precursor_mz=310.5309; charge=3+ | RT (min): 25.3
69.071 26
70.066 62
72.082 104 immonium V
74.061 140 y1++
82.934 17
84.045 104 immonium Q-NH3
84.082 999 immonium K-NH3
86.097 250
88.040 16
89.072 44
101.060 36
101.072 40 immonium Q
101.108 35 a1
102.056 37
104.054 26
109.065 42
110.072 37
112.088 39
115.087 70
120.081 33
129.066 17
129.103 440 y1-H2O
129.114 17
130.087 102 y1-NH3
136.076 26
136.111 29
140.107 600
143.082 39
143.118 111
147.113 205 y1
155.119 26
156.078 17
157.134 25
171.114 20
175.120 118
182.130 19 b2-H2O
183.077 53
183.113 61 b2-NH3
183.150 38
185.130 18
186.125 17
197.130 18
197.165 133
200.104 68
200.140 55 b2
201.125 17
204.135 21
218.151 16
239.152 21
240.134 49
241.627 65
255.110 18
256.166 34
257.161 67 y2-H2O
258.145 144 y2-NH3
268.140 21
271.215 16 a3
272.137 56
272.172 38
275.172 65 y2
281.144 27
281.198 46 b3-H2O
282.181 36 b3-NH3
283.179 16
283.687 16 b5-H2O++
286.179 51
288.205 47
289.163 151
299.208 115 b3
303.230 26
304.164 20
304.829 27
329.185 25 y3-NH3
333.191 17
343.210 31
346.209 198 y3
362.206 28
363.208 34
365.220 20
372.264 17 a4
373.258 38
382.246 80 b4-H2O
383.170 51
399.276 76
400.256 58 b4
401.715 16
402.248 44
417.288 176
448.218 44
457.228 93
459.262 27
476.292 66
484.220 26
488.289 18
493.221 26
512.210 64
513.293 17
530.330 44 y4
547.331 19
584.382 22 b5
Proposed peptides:
* KAVTK[Propionyl]AQK | probable, 90%
Modified residues: propionylation on K5
Explained intensity: 46%
Cleavages seen: 6 of 7
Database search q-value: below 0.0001
Neutral mass: 928.571 Da

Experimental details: Material from Homo sapiens was analysed. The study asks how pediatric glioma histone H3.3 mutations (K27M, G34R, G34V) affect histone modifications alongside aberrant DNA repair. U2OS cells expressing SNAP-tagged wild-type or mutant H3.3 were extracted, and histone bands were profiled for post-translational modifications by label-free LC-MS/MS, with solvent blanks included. Total extracts run on SDS-PAGE; histone and SNAP-H3.3 bands excised, propionylated, trypsin digested, C8 StageTip cleaned; C18 nanoLC 50-min gradient, Q Exactive HF DDA top10. Sample conditions: strain: U2OS; material: cells (histone gel bands from total extract). The sample was digested using trypsin. Spectra were acquired by HCD fragmentation; the instrument was Q Exactive HF.